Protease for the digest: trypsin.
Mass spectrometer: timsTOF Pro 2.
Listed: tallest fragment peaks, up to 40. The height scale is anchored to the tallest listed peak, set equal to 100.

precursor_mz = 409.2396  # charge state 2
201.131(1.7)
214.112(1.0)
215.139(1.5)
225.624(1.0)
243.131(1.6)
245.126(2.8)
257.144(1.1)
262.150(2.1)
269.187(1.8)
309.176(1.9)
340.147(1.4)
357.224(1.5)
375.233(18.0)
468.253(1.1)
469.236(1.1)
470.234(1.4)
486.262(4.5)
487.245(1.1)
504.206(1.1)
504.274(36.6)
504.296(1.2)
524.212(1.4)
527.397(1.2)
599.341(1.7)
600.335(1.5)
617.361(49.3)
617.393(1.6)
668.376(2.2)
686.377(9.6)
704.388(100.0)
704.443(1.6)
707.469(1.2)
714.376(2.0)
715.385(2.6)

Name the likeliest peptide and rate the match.
#1 LSLEISR (prob. 98%)

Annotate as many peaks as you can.
int LE-CO at 215.139; int LE at 243.131; y2-NH3 at 245.126; y2 at 262.150; y3-H2O at 357.224; y3 at 375.233; y4-H2O at 486.262; y4-NH3 at 487.245; y4 at 504.274; y5-H2O at 599.341; y5-NH3 at 600.335; y5 at 617.361; y6-H2O at 686.377; y6 at 704.388

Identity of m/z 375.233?
The ion at m/z 375.233 is y3, corresponding to the last 3 residues (ISR), charge 1+.

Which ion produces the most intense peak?
Peak m/z 704.388 -> y6: the last 6 residues (SLEISR), charge 1+.

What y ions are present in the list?
y2, y3, y4, y5 and y6.

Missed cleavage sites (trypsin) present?
No.